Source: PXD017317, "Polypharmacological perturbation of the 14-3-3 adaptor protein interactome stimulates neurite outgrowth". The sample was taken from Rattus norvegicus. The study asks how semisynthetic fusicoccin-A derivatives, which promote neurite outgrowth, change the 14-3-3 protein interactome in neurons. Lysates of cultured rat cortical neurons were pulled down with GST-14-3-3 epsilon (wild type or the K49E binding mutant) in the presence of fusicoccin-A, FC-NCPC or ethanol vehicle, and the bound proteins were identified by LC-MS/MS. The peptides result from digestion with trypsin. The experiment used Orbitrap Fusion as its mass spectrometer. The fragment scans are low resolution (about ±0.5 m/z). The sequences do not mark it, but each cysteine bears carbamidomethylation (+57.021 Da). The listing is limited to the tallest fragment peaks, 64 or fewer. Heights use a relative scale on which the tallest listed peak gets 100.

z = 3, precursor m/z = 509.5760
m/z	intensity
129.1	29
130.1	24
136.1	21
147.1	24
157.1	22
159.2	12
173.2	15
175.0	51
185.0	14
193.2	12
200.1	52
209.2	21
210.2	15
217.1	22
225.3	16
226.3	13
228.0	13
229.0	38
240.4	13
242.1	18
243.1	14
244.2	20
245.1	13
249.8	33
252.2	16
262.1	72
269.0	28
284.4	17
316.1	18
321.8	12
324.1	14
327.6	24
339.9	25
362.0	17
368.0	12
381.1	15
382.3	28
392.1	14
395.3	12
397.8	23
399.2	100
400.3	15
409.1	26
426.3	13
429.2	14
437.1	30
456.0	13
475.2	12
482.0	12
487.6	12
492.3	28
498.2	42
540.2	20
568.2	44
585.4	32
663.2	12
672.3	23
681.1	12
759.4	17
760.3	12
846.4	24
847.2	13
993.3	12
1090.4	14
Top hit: GGNAHMISSSSVHSR (99%)
Modified residues: none
Chemical formula: C60H99N23O22S
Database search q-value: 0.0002
Organism: Rattus norvegicus
Measured neutral mass: 1525.706 Da
Residues the ladder does not order: G1-N3, A4-H5
Peak identities: 175.0 -> y_1; 262.1 -> y_2; 399.2 -> y_3; 200.1 -> y_3^2; 498.2 -> y_4; 249.8 -> y_4^2; 585.4 -> y_5; 672.3 -> y_6; 759.4 -> y_7; 846.4 -> y_8; 1090.4 -> y_10; 229.0 -> b_3; 437.1 -> b_5; 568.2 -> b_6; 540.2 -> a_6; 400.3 -> y_3+i; 847.2 -> y_8+i